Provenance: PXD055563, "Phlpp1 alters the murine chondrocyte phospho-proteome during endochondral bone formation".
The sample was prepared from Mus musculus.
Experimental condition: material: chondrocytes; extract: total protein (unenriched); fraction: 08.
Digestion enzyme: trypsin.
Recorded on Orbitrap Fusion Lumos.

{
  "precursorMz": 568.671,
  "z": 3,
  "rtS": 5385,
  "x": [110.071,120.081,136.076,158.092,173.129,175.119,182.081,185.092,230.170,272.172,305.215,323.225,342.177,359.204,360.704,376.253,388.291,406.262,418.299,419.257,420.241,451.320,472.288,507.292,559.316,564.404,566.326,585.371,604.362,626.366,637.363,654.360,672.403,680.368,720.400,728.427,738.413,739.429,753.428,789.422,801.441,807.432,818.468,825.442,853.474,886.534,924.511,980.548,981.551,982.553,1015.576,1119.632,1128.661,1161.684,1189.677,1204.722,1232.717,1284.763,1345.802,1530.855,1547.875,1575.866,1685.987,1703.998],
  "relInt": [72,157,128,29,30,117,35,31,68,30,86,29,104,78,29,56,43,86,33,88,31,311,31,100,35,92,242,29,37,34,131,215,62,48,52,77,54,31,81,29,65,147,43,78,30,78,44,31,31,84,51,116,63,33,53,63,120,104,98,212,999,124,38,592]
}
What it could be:
  (+304.21)-DRIEITSLLPSR (confidence 99%)
Calculated monoisotopic mass: 1702.9902 Da
Share of listed intensity explained: 31%
Cleavages seen: 9 of 11
From protein: Nucleoporin Nup43 (Nup43, P59235)
Residues: 338-349
Assigned peaks: [(158.092, "y1-NH3"), (175.119, "y1"), (305.215, "intact tag"), (342.177, "y3-NH3"), (359.204, "y3"), (420.241, "b1"), (472.288, "y4"), (559.316, "b2-NH3"), (585.371, "y5"), (672.403, "y6"), (801.441, "b4-NH3"), (818.468, "b4"), (886.534, "y8"), (1015.576, "y9"), (1119.632, "b7"), (1128.661, "y10"), (1204.722, "a8"), (1232.717, "b8"), (1284.763, "y11"), (1345.802, "b9"), (1703.998, "precursor")]